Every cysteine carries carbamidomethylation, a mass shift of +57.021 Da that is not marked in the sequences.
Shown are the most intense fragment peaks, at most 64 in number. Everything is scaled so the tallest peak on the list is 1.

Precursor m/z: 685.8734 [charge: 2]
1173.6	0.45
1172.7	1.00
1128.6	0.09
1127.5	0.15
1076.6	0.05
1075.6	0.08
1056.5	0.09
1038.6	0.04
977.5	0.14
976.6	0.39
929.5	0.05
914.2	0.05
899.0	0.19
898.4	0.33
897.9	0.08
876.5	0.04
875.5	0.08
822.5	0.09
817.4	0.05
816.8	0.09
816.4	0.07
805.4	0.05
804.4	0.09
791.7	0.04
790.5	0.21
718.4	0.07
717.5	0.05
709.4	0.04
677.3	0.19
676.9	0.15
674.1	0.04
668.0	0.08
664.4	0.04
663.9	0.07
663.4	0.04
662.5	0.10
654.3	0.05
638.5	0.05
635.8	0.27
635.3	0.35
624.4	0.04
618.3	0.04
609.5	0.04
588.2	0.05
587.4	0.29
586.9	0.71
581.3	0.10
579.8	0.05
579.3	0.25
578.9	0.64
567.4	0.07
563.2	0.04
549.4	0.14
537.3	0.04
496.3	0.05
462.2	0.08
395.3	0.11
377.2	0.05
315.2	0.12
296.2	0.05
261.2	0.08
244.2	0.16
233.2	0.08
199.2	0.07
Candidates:
1. TPPVWQLSFAPK (confidence 0.99)
Theoretical neutral mass: 1369.7394 Da; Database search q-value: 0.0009; Source protein: phosphoribosylformylglycinamidine synthase (AB1Y20_008975, A0AB34K323)
What each peak is: 244.2 y2; 315.2 y3; 462.2 y4; 549.4 y5; 662.5 y6; 790.5 y7; 976.6 y8; 1075.6 y9; 1172.7 y10; 586.9 y10^2; 635.3 y11^2; 199.2 b2; 296.2 b3; 395.3 b4; 581.3 b5; 709.4 b6; 822.5 b7; 1056.5 b9; 1127.5 b10; 377.2 b4-H2O; 804.4 b7-H2O; 1038.6 b9-H2O; 676.9 p-H2O^2; 663.4 y6 M+1; 977.5 y8 M+1; 1076.6 y9 M+1; 1128.6 b10 M+1; 1173.6 y10 M+1

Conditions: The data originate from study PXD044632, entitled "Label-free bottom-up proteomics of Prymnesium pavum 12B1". Derived from Prymnesium parvum. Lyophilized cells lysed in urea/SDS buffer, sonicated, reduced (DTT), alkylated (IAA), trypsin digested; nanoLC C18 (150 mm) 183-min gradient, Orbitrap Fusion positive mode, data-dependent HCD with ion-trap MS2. Digest: trypsin. MS/MS on Orbitrap Fusion, fragmentation by CID. Fragment m/z values are accurate only to about 0.5.